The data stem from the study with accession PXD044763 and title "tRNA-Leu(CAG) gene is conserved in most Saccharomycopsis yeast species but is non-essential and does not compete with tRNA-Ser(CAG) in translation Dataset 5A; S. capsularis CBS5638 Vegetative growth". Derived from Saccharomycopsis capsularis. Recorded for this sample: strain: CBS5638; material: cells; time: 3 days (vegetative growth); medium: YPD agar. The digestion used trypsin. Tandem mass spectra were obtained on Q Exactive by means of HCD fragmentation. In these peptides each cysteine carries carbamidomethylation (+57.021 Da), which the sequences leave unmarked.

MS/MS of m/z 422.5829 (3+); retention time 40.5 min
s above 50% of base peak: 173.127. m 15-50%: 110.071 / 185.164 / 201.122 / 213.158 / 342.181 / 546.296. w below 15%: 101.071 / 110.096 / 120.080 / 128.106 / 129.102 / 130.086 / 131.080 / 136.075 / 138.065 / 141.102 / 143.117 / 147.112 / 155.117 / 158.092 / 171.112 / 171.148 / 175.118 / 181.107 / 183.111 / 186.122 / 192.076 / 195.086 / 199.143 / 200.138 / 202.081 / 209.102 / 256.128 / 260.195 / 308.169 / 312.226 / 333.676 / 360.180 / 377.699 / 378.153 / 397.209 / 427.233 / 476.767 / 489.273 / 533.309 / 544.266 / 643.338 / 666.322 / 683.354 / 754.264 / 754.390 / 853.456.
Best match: TVLVVAHGNSLR - 99%
Mods: none; Theoretical neutral mass: 1264.7252 Da; Error: +1.3 ppm; Matched intensity: 83%; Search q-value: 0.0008; Source protein: phosphoglycerate mutase (2,3-diphosphoglycerate-dependent) (DASC09_027150, A0AAV5QM16); Measured neutral mass: 1264.727 Da
Annotated peaks: 110.071 (imm. H), 143.117 (internal VA-CO), 158.092 (y1-NH3), 171.112 (internal VA), 171.148 (internal VV-CO), 173.127 (a2), 175.118 (y1), 181.107 (internal AH-CO), 183.111 (b2-H2O), 185.164 (internal VL-CO), 195.086 (internal HG), 199.143 (internal VV), 201.122 (b2), 202.081 (internal NS), 209.102 (internal AH), 213.158 (internal VL), 308.169 (internal VAH), 312.226 (internal VLV), 342.181 (y6^2), 377.699 (y7^2), 427.233 (y8^2), 476.767 (y9^2), 489.273 (y4), 533.309 (y10^2), 546.296 (y5), 666.322 (y6-NH3), 683.354 (y6), 754.390 (y7), 853.456 (y8)